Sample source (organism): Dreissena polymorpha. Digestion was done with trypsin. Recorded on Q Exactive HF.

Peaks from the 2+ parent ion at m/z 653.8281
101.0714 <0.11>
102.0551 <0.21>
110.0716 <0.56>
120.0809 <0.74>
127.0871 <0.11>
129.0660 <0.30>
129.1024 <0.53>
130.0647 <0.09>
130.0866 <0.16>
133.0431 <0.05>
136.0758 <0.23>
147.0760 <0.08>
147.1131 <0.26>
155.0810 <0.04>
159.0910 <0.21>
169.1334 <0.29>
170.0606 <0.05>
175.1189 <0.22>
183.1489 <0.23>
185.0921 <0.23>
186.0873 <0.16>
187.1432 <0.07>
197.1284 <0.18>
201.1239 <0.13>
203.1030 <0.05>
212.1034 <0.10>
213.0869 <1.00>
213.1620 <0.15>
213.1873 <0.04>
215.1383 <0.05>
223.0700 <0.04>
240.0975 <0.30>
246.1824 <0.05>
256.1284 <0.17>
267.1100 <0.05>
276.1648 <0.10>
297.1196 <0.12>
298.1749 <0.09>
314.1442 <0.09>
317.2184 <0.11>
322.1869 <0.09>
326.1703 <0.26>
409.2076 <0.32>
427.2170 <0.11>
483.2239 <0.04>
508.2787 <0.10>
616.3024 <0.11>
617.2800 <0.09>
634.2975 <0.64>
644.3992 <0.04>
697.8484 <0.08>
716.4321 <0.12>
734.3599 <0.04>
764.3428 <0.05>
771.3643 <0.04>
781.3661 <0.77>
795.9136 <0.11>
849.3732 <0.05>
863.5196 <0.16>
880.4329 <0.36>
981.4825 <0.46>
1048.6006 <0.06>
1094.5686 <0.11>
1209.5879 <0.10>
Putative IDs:
* PDITVFPTC(cam)TR	high
Chemical formula: C57H91N15O18S
Error: +2.2 ppm
Explained intensity: 51%
Backbone bonds with an ion: 8 of 10
Source protein: Platelet-derived growth factor (PDGF) family profile domain-containing protein (DPMN_116218, A0A9D4QTC7)
Protein's organism: Dreissena polymorpha
Specificity: one end was not made by the enzyme
Peaks accounted for:
120.0809: immonium F
133.0431: immonium C(cam)
175.1189: y1
185.0921: a2
187.1432: int(IT-CO)
197.1284: int(IT-H2O)
201.1239: int(TV)
213.0869: b2
215.1383: int(IT)
276.1648: y2
298.1749: a3
326.1703: b3
409.2076: b4-H2O
427.2170: b4
508.2787: b5-H2O
634.2975: y5
764.3428: y6-NH3
781.3661: y6
880.4329: y7
981.4825: y8
1094.5686: y9
1209.5879: y10